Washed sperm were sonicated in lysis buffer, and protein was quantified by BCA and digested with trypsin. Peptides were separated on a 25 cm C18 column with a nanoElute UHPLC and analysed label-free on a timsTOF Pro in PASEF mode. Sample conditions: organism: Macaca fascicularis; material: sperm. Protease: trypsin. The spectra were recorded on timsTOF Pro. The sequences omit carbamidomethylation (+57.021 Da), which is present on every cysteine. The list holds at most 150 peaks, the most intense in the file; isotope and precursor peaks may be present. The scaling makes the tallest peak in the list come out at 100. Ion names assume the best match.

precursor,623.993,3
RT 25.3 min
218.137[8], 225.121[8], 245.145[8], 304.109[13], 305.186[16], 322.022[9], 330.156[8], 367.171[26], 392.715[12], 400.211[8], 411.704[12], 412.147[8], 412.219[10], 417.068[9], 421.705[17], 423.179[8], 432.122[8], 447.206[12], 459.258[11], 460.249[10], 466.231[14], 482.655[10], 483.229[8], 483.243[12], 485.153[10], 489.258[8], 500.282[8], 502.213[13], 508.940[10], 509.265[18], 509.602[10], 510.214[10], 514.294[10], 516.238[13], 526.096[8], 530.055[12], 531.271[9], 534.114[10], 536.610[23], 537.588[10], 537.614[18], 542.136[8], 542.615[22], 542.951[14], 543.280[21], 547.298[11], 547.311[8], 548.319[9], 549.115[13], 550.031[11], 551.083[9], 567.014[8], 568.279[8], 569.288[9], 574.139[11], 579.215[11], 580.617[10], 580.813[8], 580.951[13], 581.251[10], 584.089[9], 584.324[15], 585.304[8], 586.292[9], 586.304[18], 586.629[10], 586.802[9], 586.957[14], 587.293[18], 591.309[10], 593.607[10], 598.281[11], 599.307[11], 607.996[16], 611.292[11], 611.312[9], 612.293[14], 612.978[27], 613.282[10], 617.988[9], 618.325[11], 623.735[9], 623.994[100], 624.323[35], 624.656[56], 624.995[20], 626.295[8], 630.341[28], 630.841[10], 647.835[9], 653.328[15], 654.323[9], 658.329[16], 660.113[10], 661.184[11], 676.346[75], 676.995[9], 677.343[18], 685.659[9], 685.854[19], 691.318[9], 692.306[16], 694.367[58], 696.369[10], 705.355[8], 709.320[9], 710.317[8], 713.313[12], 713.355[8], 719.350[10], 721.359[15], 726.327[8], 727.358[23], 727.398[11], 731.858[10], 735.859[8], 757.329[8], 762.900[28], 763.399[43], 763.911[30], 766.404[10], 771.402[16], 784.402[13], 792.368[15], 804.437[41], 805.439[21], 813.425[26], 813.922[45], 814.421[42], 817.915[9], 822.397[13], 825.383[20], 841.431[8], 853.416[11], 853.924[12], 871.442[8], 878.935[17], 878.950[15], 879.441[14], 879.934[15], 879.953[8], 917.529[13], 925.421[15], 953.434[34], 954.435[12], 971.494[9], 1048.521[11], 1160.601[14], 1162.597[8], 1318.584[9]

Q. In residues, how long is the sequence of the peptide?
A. It contains 16 residues.

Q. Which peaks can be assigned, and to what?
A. 305.186 y3+, 367.171 internal-THQ, 459.258 y8++, 483.243 b4+, 514.294 y9-H2O++, 542.615 y14+++, 542.951 y14+++ M+1, 547.298 y5+, 580.813 y10++, 611.292 b5+, 617.988 p-H2O+++, 618.325 p-NH3+++, 623.994 p+++, 624.323 p+++ M+1, 624.656 p+++ M+2, 624.995 p+++ M+3, 630.341 y11++, 630.841 y11++ M+1, 653.328 b11-H2O++, 658.329 y6-H2O+, 676.346 y6+, 685.854 y12-NH3++, 694.367 y12++, 762.900 y13++, 763.399 y13++ M+1, 804.437 y7+, 805.439 y7+ M+1, 813.425 y14++, 813.922 y14++ M+1, 814.421 y14++ M+2, 817.915 b14-H2O++, 825.383 b7+, 853.416 b15-H2O++, 853.924 b15-H2O++ M+1, 878.950 y15++, 917.529 y8+, 953.434 b8+, 954.435 b8+ M+1, 1048.521 b9-H2O+, 1160.601 y10+

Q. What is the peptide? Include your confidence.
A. IMTHQVDQLKEEISAK (prob. 0.99)